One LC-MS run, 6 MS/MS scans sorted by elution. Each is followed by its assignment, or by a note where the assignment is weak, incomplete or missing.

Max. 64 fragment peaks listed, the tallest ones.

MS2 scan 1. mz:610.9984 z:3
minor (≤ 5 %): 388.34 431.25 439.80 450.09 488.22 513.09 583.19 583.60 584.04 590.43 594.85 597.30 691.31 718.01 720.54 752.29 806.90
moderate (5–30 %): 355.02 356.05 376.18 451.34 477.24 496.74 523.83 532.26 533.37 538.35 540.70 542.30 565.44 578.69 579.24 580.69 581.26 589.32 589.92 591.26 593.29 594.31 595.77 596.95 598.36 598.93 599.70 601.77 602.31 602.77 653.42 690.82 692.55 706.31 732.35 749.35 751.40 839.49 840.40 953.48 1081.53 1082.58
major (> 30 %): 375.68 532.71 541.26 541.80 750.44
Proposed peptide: K[+304.2071]ADGYNQPDSK[+304.2071]
Estimated confidence: high
Alternative assignments: [+304.2071]-KADGYNQPDSK[+304.2071] [very low]
The site of the modification is ambiguous.
Molecular formula: C67[13C]14H129N17[15N]4O26
Mass error: -1.9 ppm
Backbone bonds with an ion: 7 of 10
Ions assigned (top candidate):
| m/z | ion |
|---|---|
| 375.68 | y4++ |
| 439.80 | y5++ |
| 451.34 | y1 |
| 477.24 | b6++ |
| 496.74 | y6++ |
| 532.26 | b7-H2O++ |
| 538.35 | y2 |
| 541.26 | b7++ |
| 578.69 | y7++ |
| 589.92 | b8++ |
| 602.31 | b3-NH3 |
| 653.42 | y3 |
| 750.44 | y4 |
| 751.40 | y4 iso1 |
| 839.49 | b5 |
| 840.40 | b5 iso1 |
| 953.48 | b6 |
| 1081.53 | b7 |
| 1082.58 | b7 iso1 |

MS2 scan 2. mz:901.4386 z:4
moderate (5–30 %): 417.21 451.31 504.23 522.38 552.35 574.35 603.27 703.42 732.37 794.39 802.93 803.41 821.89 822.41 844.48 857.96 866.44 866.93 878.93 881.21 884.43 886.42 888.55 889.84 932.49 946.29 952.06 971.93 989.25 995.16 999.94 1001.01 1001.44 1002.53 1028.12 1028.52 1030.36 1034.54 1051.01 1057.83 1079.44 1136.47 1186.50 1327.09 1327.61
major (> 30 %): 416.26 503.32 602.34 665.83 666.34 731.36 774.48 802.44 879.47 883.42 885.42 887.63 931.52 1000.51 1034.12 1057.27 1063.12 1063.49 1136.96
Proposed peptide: [+304.2071]-GLVEAIDTQVDGTGADTM[+15.9949]SDTSSVSLEVSPGSR at M+1
Estimated confidence: very high
Molecular formula: C141[13C]7H246N38[15N]2O61S
Backbone bonds with an ion: 14 of 32
Organism: Homo sapiens
Ions assigned:
| m/z | ion |
|---|---|
| 416.26 | y4 |
| 417.21 | y4 iso1 |
| 503.32 | y5 |
| 504.23 | y5 iso1 |
| 574.35 | b3 |
| 602.34 | y6 |
| 603.27 | y6 iso1 |
| 703.42 | b4 |
| 731.36 | y7 |
| 732.37 | y7 iso1 |
| 774.48 | b5 |
| 844.48 | y8 |
| 887.63 | b6 |
| 888.55 | b6 iso1 |
| 931.52 | y9 |
| 932.49 | y9 iso1 |
| 971.93 | y19++ |
| 999.94 | y20++ |
| 1002.53 | b7 |
| 1136.96 | y23++ |

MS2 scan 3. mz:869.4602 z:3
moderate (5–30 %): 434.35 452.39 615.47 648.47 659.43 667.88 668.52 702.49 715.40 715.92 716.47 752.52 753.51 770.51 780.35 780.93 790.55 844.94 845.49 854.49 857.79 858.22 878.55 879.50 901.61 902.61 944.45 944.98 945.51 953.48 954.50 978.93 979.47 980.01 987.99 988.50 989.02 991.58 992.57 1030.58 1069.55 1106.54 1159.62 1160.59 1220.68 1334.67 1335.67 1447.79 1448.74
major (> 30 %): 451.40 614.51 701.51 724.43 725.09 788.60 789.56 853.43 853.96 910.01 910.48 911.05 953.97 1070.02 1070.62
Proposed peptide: [+304.2071]-ELTTEIDNNIEQ[+0.9840]ISSYK[+304.2071]
Estimated confidence: moderate
Alternative assignments: [+304.2071]-ELTTEIDNN[+0.9840]IEQISSYK[+304.2071] [very low]; [+304.2071]-ELTTEIDN[+0.9840]NIEQISSYK[+304.2071] [very low]
The site of the modification is ambiguous.
Organism: Homo sapiens
Ions assigned (top candidate):
| m/z | ion |
|---|---|
| 434.35 | b1 |
| 451.40 | y1 |
| 452.39 | y1 iso1 |
| 614.51 | y2 |
| 615.47 | y2 iso1 |
| 648.47 | b3 |
| 667.88 | b9++ |
| 701.51 | y3 |
| 702.49 | y3 iso1 |
| 715.40 | b10-H2O++ |
| 724.43 | b10++ |
| 770.51 | y4-H2O |
| 788.60 | y4 |
| 789.56 | y4 iso1 |
| 853.43 | b12++ |
| 878.55 | b5 |
| 879.50 | b5 iso1 |
| 901.61 | y5 |
| 902.61 | y5 iso1 |
| 910.01 | b13++ |
| 944.45 | b14-H2O++ |
| 953.97 | b14++ |
| 980.01 | y14++ |
| 987.99 | b15-H2O++ |
| 991.58 | b6 |
| 992.57 | b6 iso1 |
| 1069.55 | b16-H2O++ |
| 1106.54 | b7 |
| 1159.62 | y7 |
| 1160.59 | y7 iso1 |
| 1220.68 | b8 |
| 1334.67 | b9 |
| 1335.67 | b9 iso1 |
| 1447.79 | b10 |
| 1448.74 | b10 iso1 |

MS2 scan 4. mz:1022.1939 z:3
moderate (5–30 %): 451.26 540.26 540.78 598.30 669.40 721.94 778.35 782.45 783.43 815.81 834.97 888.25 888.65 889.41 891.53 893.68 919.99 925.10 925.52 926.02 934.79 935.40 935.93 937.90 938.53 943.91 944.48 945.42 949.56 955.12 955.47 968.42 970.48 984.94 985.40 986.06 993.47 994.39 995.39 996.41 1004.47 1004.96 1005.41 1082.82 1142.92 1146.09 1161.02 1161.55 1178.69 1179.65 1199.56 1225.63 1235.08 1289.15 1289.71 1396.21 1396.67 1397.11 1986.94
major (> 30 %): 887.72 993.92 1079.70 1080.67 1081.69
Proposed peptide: VDIDDHTDLAIEYEVSAVPTVLAM[+15.9949]K[+304.2071]
Estimated confidence: high
Molecular formula: C129[13C]7H219N29[15N]2O46S
Mass error: -1.6 ppm
Backbone bonds with an ion: 7 of 24
Organism: Homo sapiens
Ions assigned:
| m/z | ion |
|---|---|
| 451.26 | y1 |
| 540.26 | b5-H2O or y7++ |
| 598.30 | y2 |
| 669.40 | y3 or b12++ |
| 778.35 | b7-H2O |
| 782.45 | y4 |
| 783.43 | y4 iso1 |
| 815.81 | b14++ |
| 919.99 | y14-H2O++ |
| 943.91 | b17++ |
| 985.40 | y15++ |
| 993.92 | b18++ |
| 1079.70 | y7 |
| 1080.67 | y7 iso1 |
| 1178.69 | y8 |

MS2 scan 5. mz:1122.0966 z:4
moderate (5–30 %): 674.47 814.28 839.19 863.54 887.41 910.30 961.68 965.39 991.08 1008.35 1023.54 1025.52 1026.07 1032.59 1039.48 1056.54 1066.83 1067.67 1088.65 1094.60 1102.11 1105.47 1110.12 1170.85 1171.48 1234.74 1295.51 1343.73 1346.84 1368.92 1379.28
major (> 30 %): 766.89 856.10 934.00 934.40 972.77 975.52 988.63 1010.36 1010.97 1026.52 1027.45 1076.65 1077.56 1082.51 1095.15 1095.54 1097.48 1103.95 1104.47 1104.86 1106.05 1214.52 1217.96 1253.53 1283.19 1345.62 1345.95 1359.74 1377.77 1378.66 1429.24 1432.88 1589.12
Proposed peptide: [+304.2071]-SQDLDEELGSTAAGEIVEADVAIGK[+304.2071]GDETPLTNVK[+304.2071] at M+1
Estimated confidence: high
Molecular formula: C174[13C]21H322N42[15N]6O70
Backbone bonds with an ion: 10 of 34
Organism: Homo sapiens
Ions assigned:
| m/z | ion |
|---|---|
| 863.54 | b5 |
| 975.52 | y6 |
| 1010.97 | b17++ |
| 1026.07 | y14++ |
| 1076.65 | y7 |
| 1077.56 | y7 iso1 |
| 1217.96 | b21++ |
| 1234.74 | b8 |
| 1253.53 | b22++ |
| 1283.19 | y19++ |
| 1377.77 | y10 |
| 1378.66 | b10 |

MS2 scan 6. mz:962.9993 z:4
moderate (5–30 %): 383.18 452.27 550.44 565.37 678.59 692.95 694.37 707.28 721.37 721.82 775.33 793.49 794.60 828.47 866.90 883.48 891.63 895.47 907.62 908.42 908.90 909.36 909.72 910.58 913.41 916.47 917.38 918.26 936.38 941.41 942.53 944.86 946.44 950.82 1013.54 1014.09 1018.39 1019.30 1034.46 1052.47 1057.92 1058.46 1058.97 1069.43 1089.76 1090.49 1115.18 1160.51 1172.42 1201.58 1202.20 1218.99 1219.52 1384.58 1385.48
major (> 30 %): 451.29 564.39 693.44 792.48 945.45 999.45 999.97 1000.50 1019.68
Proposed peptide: [+304.2071]-SYEDDVEELGLNFTVVNNDLGEAQVVELK[+304.2071] at M+2
Estimated confidence: high
Molecular formula: C157[13C]14H270N36[15N]4O59
Backbone bonds with an ion: 11 of 28
Organism: Homo sapiens
Ions assigned:
| m/z | ion |
|---|---|
| 451.29 | y1 |
| 452.27 | y1 iso1 |
| 564.39 | y2 |
| 565.37 | y2 iso1 |
| 693.44 | y3 |
| 694.37 | y3 iso1 |
| 792.48 | y4 |
| 793.49 | y4 iso1 |
| 891.63 | y5 |
| 916.47 | y14++ |
| 999.45 | b15-H2O++ |
| 1013.54 | b6 |
| 1019.68 | y6 |
| 1057.92 | b16++ |
| 1115.18 | b17++ |
| 1384.58 | b9 |

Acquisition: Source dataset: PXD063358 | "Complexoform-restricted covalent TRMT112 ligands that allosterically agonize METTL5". Origin (species): Homo sapiens. The sample: strain: Ramos; material: cells; extract: streptavidin enrichment of probe-labelled proteins (protein-directed ABPP); method: TMT multiplex, MS3, Orbitrap; multiplexed conditions: DMSO or competitors FWG-1A, FWG-1B, FWG-2A, FWG-2B (50 µM, 3 h) followed by alkyne probes FWG-3A, FWG-3B, FWG-4A, FWG-4B (10 µM, 1 h); fraction: 05. Digestion: trypsin. Fragment ions were generated by CID. Fragment m/z values are accurate only to about 0.5.